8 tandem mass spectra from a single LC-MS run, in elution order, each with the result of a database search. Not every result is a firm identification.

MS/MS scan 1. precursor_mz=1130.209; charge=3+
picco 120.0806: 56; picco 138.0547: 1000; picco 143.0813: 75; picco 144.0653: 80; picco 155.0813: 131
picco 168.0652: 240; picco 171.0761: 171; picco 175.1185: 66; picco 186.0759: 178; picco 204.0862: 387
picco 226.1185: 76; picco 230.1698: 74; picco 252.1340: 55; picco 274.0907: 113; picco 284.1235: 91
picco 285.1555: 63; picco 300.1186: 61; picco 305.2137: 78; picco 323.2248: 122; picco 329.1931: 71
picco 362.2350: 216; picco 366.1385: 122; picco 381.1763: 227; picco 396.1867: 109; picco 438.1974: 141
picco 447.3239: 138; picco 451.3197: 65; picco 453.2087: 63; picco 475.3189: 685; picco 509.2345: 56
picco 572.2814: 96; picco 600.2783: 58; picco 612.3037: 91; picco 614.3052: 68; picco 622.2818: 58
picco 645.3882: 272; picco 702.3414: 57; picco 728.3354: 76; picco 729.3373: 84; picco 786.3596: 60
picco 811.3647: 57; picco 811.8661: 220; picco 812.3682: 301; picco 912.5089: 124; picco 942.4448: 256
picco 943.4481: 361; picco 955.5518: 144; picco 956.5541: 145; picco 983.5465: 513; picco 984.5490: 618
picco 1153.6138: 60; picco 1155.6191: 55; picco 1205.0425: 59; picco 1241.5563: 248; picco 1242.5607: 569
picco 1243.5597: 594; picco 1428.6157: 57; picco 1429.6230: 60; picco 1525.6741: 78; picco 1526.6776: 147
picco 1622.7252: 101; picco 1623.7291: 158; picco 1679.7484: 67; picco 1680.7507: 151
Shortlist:
* [TMTpro]-GLP[Oxidation]GPP[Oxidation]GAP[Oxidation]GPQGFQGPPGEP[Oxidation]GEP[Oxidation]GASGPMGPR [very low]
Fragment matches: 475.32 -> b2, 984.55 -> b8 isotope, 983.55 -> b8, 812.37 -> y9-NH3, 645.39 -> b4, 942.44 -> y10, 1241.56 -> y13, 381.18 -> int. P[Oxidation]GPP[Oxidation], 362.24 -> b1, 956.55 -> a8 isotope, 955.55 -> a8, 438.20 -> int. P[Oxidation]GPP[Oxidation]G, 447.32 -> a2, 912.51 -> b7, 396.19 -> int. P[Oxidation]GPQ, 284.12 -> int. PGE, 305.21 -> intact tag, 329.19 -> y3, 614.31 -> y6, 175.12 -> y1, 453.21 -> int. P[Oxidation]GPQG, 300.12 -> int. GEP[Oxidation], 1153.61 -> b10, 600.28 -> int. P[Oxidation]GPQGF, 811.36 -> y17++, 120.08 -> imm(F), 509.23 -> int. P[Oxidation]GPP[Oxidation]GA, 252.13 -> int. GPP

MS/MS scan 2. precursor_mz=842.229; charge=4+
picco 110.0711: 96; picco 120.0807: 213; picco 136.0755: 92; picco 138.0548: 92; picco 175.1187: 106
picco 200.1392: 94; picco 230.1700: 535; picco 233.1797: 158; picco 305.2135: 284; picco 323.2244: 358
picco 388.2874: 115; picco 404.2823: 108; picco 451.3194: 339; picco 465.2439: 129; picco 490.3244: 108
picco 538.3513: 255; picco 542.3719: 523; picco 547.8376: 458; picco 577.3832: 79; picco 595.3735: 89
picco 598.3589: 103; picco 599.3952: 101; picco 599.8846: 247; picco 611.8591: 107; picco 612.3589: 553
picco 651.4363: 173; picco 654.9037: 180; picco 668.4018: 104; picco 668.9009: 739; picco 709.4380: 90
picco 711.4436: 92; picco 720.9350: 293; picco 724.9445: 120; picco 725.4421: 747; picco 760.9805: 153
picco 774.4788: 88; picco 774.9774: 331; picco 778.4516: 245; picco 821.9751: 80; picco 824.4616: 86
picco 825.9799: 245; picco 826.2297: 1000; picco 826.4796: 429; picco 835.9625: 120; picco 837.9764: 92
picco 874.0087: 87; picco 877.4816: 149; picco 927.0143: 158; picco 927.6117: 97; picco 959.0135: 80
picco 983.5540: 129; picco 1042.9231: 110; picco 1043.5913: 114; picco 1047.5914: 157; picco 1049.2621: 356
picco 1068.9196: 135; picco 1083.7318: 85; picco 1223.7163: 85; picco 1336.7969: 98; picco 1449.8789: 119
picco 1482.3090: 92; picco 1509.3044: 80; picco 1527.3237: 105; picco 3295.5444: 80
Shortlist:
* [TMTpro]-K[TMTpro]LEDEILVM[Oxidation]DDQNN[Deamidated]K[TMTpro]LSK[TMTpro] [high]
Calculated monoisotopic mass: 3364.8906 Da | Bonds covered: 14 of 17 | Protein: Myosin-11 (MYH11, P35749) | Taxon: Homo sapiens
Fragment matches: 826.23 -> precursor-CH4SO++++, 725.44 -> b7++, 668.90 -> b6++, 612.36 -> b5++, 542.37 -> y4++, 547.84 -> b4++, 826.48 -> precursor-CH4SO++++ isotope, 451.32 -> y1, 774.98 -> b8++, 720.94 -> y7++, 305.21 -> intact tag, 538.35 -> y2, 599.88 -> y5++, 778.45 -> y8++, 651.44 -> y3, 927.01 -> y11-CH4SO++, 835.96 -> y9++, 1449.88 -> b7, 490.32 -> b3++, 1336.80 -> b6, 837.98 -> precursor-NH3++++, 1223.72 -> b5, 1083.73 -> y4, 959.01 -> y11++

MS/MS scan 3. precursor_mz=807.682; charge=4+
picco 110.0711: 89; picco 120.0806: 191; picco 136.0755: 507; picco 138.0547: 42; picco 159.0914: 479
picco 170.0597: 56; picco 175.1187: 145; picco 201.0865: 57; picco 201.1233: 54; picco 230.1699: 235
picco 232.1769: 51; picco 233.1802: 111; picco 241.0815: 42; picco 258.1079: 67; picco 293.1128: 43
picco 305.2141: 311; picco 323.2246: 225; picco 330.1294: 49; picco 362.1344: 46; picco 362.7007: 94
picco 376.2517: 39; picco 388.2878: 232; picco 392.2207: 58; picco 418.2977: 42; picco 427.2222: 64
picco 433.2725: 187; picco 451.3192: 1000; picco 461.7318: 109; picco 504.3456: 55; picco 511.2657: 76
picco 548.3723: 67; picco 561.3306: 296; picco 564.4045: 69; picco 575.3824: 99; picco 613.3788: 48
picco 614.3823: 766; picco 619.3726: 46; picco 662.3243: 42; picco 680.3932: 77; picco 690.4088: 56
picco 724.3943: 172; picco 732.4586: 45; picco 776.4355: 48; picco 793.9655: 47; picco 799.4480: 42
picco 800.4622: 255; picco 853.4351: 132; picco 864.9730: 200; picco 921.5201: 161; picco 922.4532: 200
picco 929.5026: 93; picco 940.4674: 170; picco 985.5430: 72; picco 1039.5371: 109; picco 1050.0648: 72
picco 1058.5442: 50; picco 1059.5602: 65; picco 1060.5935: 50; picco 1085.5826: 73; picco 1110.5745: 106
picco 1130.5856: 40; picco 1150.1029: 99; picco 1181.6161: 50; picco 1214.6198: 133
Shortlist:
* [TMTpro]-QQYESVAAK[TMTpro]N[Deamidated]LQEAEEWYK[TMTpro] [very high]
Calculated monoisotopic mass: 3226.6968 Da | Bonds covered: 17 of 18 | Protein: Vimentin (VIM, P08670) | Taxon: Homo sapiens
Fragment matches: 451.32 -> y1, 614.38 -> y2, 136.08 -> imm(Y), 159.09 -> imm(W), 305.21 -> intact tag, 561.33 -> b2, 800.46 -> y3, 922.45 -> b5-H2O, 864.97 -> b10++, 433.27 -> b1, 724.39 -> b3, 940.47 -> b5, 921.52 -> b11++, 1214.62 -> b16++, 853.44 -> b4, 1039.54 -> b6, 1110.57 -> b7, 1150.10 -> b15++, 575.38 -> int. AAK[TMTpro], 929.50 -> y4, 1085.58 -> b14++, 1050.06 -> b13++, 985.54 -> b12++, 258.11 -> int. QE, 1059.56 -> y12++, 392.22 -> y3-NH3++, 201.09 -> int. EA, 690.41 -> int. AAK[TMTpro]N[Deamidated], 504.35 -> int. AK[TMTpro], 1058.54 -> y5, 1181.62 -> b8, 330.13 -> int. EAE, 619.37 -> int. AK[TMTpro]N[Deamidated], 732.46 -> int. AK[TMTpro]N[Deamidated]L, 293.11 -> int. YE

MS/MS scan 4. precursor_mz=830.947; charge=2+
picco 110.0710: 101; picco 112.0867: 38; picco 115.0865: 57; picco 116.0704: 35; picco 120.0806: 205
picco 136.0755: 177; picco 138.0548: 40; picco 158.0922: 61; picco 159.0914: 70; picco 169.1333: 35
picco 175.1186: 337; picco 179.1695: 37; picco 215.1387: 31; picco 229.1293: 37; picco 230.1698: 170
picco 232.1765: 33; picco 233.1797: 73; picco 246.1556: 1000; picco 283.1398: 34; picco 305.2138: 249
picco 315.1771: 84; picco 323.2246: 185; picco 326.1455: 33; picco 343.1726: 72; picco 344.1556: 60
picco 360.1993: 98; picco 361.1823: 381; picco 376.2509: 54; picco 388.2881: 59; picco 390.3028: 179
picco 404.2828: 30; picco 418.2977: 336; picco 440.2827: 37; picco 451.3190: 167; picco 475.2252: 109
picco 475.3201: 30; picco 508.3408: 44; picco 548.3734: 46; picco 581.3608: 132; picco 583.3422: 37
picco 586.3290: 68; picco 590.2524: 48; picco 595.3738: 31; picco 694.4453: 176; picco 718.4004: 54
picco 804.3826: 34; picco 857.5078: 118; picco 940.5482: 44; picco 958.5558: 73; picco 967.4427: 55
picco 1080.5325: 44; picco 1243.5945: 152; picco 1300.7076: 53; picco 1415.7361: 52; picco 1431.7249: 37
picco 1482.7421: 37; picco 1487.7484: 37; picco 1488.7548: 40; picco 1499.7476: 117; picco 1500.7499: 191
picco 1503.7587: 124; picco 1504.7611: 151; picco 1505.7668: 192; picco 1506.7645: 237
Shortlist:
* [TMTpro]-IYLYTLNDN[Deamidated]AR [very high]
Calculated monoisotopic mass: 1659.8793 Da | Bonds covered: 9 of 10 | Protein: Fibronectin (FN1, P02751) | Taxon: Homo sapiens
Fragment matches: 246.16 -> y2, 361.18 -> y3, 175.12 -> y1, 418.30 -> b1, 305.21 -> intact tag, 390.30 -> a1, 136.08 -> imm(Y), 694.45 -> b3, 1243.59 -> y10, 581.36 -> b2, 857.51 -> b4, 475.23 -> y8-H2O++, 958.56 -> b5, 343.17 -> y3-H2O, 158.09 -> y1-NH3, 344.16 -> y3-NH3, 967.44 -> y8, 1300.71 -> b8, 1415.74 -> b9, 590.25 -> y5, 940.55 -> b5-H2O, 1080.53 -> y9, 112.09 -> imm(R-NH3), 229.13 -> y2-NH3, 804.38 -> y7, 215.14 -> int. TL

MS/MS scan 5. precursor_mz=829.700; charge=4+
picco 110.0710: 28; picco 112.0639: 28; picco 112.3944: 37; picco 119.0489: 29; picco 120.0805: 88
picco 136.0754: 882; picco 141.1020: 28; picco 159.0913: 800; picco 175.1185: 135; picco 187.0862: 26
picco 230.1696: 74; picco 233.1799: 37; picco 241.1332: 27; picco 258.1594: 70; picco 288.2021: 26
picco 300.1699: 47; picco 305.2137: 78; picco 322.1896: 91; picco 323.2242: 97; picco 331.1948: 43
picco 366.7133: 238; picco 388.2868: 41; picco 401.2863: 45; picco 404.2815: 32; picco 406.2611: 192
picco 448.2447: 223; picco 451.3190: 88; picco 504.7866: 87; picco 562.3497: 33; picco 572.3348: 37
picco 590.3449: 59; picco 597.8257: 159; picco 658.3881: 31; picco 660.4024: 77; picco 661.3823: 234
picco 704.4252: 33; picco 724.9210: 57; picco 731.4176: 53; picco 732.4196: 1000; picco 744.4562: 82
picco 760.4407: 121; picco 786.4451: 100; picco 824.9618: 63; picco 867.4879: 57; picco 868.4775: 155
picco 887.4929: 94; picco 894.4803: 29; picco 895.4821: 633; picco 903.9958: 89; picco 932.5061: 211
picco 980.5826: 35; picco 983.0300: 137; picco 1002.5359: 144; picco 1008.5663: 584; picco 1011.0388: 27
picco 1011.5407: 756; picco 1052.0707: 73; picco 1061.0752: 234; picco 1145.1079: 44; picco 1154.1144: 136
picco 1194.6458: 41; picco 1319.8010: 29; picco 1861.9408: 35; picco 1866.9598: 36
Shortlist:
* [TMTpro]-TPSAAYLWVGTGASEAEK[TMTpro]TGAQELLR picked at isotope +1 [very high]
Calculated monoisotopic mass: 3313.7804 Da | Bonds covered: 22 of 25 | Protein: Gelsolin (GSN, P06396) | Taxon: Homo sapiens
Fragment matches: 732.42 -> b5, 136.08 -> imm(Y), 159.09 -> imm(W), 1011.54 -> y17++, 895.48 -> b6, 1008.57 -> b7, 1061.08 -> y18++, 661.38 -> b4, 932.51 -> y15++, 406.26 -> b1, 868.48 -> y13++, 1002.54 -> y17-H2O++, 983.03 -> y16++, 1154.11 -> y19++, 175.12 -> y1, 760.44 -> y11++, 786.45 -> y7, 887.49 -> y8, 904.00 -> y14++, 305.21 -> intact tag, 660.40 -> y9++, 1052.07 -> y18-H2O++, 824.96 -> y12++, 590.34 -> b3, 724.92 -> y10++, 867.49 -> a6, 300.17 -> int. LW, 401.29 -> y3, 1145.11 -> y19-H2O++, 1194.65 -> b8, 572.33 -> b3-H2O, 1866.96 -> b16, 704.43 -> a5, 562.35 -> a3, 658.39 -> y5, 1319.80 -> y9, 288.20 -> y2

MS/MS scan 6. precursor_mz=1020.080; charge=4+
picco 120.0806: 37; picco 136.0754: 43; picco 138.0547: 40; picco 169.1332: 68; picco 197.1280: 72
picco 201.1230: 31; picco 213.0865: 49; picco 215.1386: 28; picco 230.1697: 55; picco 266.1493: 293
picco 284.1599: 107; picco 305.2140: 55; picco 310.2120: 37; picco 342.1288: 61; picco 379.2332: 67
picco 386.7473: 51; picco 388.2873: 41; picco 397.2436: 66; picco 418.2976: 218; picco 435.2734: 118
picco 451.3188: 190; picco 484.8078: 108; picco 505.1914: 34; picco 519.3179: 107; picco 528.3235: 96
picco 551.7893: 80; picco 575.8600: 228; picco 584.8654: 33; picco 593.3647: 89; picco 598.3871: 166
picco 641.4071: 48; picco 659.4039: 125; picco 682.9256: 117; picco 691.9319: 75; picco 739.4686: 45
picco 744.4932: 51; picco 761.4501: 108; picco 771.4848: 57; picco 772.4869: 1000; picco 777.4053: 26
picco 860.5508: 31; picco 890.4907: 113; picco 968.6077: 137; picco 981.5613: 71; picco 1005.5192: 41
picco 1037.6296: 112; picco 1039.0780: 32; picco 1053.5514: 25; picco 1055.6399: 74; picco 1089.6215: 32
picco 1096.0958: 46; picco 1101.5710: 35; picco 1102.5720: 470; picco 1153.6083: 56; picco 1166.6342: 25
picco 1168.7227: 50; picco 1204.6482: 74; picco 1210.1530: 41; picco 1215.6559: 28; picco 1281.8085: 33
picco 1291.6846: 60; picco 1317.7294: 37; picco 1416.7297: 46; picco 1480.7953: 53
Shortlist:
* [TMTpro]-LPSGLPVSLLTLYLDNN[Deamidated]K[TMTpro]ISNIPDEYFK[TMTpro] [high]
* [TMTpro]-LPSGLPVSLLTLYLDN[Deamidated]NK[TMTpro]ISNIPDEYFK[TMTpro] [very low]
The fragments leave the site open.
Calculated monoisotopic mass: 4076.2907 Da | Bonds covered: 21 of 27 | Protein: Lumican (LUM, P51884) | Taxon: Homo sapiens
Fragment matches (top candidate): 772.49 -> b5, 1102.57 -> y6, 266.15 -> int. PVS-H2O, 418.30 -> b1, 451.32 -> y1, 598.39 -> y2, 968.61 -> b7, 659.40 -> b4, 890.49 -> y4, 1037.63 -> b8-H2O, 761.45 -> y3, 284.16 -> int. PVS, 551.79 -> y6++, 1055.64 -> b8, 197.13 -> int. PV, 981.56 -> y11++, 169.13 -> int. PV-CO, 397.24 -> int. LPVS, 342.13 -> int. PDE, 1291.68 -> y16++, 1153.61 -> y14++, 305.21 -> intact tag, 744.49 -> a5, 1168.72 -> b9, 213.09 -> int. PD, 1096.10 -> y13++, 1416.73 -> y9, 136.08 -> imm(Y), 1210.15 -> y15++, 1005.52 -> y5, 310.21 -> int. LPV, 120.08 -> imm(F), 505.19 -> int. PDEY, 1281.81 -> b10, 1039.08 -> y12++, 201.12 -> int. SL, 1215.66 -> y7, 215.14 -> int. LT, 777.41 -> int. DNN[Deamidated]K[TMTpro]

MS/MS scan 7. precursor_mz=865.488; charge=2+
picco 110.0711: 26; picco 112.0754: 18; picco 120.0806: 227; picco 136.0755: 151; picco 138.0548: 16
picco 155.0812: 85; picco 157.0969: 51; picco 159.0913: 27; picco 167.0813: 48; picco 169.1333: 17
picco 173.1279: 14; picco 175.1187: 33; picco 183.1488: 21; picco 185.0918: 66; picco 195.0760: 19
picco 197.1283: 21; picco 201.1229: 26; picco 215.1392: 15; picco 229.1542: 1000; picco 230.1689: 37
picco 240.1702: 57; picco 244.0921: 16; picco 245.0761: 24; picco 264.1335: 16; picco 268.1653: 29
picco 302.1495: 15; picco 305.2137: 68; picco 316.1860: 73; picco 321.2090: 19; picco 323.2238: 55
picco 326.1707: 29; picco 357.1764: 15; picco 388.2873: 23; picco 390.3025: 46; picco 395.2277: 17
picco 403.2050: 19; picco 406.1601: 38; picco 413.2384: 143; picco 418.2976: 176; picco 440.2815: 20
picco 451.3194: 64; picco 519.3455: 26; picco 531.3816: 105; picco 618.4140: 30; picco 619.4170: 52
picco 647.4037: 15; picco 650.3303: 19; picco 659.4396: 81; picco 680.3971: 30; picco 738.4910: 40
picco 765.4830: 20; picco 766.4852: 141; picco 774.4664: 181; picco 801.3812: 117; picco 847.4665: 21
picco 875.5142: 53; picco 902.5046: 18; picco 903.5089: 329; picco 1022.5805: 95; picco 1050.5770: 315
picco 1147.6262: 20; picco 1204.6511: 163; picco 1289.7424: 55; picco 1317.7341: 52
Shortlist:
* [TMTpro]-LLQDEFPGIPSPL [very high]
Calculated monoisotopic mass: 1728.9623 Da | Bonds covered: 11 of 12 | Protein: Hemopexin (HPX, P02790) | Taxon: Homo sapiens | Cleavage: one end was not made by the enzyme
Fragment matches: 229.15 -> y2, 903.51 -> b5, 1050.58 -> b6, 120.08 -> imm(F), 774.47 -> b4, 418.30 -> b1, 1204.65 -> b8, 413.24 -> y4, 531.38 -> b2, 1022.58 -> a6, 155.08 -> int. PG, 659.44 -> b3, 316.19 -> y3, 305.21 -> intact tag, 185.09 -> int. PS, 1289.74 -> a9, 875.51 -> a5, 1317.73 -> b9, 157.10 -> int. PS-CO, 167.08 -> int. PS-H2O, 390.30 -> a1, 680.40 -> y7, 268.17 -> int. PGI, 245.08 -> int. DE, 1147.63 -> b7, 395.23 -> y4-H2O, 244.09 -> int. QD, 302.15 -> int. FPG, 357.18 -> int. LQD

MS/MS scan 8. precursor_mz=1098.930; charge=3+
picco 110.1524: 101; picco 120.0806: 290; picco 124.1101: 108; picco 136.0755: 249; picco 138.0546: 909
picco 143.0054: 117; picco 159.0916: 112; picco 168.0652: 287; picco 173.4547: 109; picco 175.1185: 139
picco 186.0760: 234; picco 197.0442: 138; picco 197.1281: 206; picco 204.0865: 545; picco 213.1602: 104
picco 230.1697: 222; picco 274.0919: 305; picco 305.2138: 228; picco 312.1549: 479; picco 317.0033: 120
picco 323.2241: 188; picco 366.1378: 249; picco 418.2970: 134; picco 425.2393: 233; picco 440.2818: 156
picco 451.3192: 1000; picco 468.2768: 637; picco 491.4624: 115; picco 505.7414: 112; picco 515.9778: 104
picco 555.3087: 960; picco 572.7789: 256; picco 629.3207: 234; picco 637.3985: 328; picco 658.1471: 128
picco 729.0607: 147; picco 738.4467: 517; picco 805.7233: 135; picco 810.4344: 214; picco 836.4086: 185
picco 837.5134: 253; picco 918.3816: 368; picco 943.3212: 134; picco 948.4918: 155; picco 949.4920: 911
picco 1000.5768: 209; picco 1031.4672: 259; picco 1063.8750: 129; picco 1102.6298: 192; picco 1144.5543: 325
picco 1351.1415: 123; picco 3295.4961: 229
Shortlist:
* [TMTpro]-YSPDC[Trioxidation]IIIVVSNPVDILTYVTWK[TMTpro] [low]
Fragment matches: 451.32 -> y1, 555.31 -> b2, 468.28 -> b1, 738.45 -> y3, 312.15 -> int. PVD, 918.38 -> b5, 637.40 -> y2, 1144.55 -> b7, 1031.47 -> b6, 837.51 -> y4, 136.08 -> imm(Y), 425.24 -> int. PVDI, 305.21 -> intact tag, 1000.58 -> y5, 440.28 -> a1, 159.09 -> imm(W)

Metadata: The sample originates from Homo sapiens. Enzyme used for proteolysis: trypsin. Spectra from Orbitrap Exploris 480, fragmentation method HCD.